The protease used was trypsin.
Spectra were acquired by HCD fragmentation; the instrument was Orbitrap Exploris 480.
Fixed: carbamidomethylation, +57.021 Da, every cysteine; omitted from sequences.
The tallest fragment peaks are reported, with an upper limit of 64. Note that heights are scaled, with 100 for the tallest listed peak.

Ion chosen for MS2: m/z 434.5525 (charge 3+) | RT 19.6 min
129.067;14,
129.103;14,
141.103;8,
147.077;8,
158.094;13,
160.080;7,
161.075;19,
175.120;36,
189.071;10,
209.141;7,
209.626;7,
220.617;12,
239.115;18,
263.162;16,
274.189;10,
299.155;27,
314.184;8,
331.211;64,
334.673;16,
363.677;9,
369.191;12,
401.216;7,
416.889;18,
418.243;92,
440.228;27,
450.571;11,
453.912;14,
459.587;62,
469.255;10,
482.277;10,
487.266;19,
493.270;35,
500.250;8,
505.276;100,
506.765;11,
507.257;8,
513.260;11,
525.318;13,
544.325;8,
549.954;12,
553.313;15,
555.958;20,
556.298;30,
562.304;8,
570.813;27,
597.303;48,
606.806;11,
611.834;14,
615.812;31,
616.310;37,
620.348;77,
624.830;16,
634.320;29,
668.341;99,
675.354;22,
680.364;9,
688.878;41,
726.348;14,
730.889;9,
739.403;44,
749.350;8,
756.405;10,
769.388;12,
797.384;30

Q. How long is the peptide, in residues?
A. Its length is 12 residues.

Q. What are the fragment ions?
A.
| m/z | ion |
|---|---|
| 175.12 | y1 |
| 274.19 | y2 |
| 331.21 | y3 |
| 418.24 | y4 |
| 209.63 | y4++ |
| 505.28 | y5 |
| 634.32 | y6 |
| 749.35 | y7 |
| 615.81 | y11++ |
| 440.23 | b4 |
| 220.62 | b4++ |
| 553.31 | b5 |
| 668.34 | b6 |
| 334.67 | b6++ |
| 797.38 | b7 |
| 158.09 | y1-NH3 |
| 314.18 | y3-NH3 |
| 401.22 | y4-NH3 |
| 487.27 | y5-H2O |
| 616.31 | y6-H2O |
| 606.81 | y11-H2O++ |
| 141.10 | a2 |
| 525.32 | a5 |
| 769.39 | a7 |
| 369.19 | internal PRD |
| 482.28 | internal PRDL |
| 500.25 | internal RDLD |
| 597.30 | internal PRDLD |
| 726.35 | internal PRDLDE |

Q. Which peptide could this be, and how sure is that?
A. APRDLDESSGVR - 99%

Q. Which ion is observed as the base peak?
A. m/z 505.276 = y5; the last 5 residues (SSGVR), charge 1+.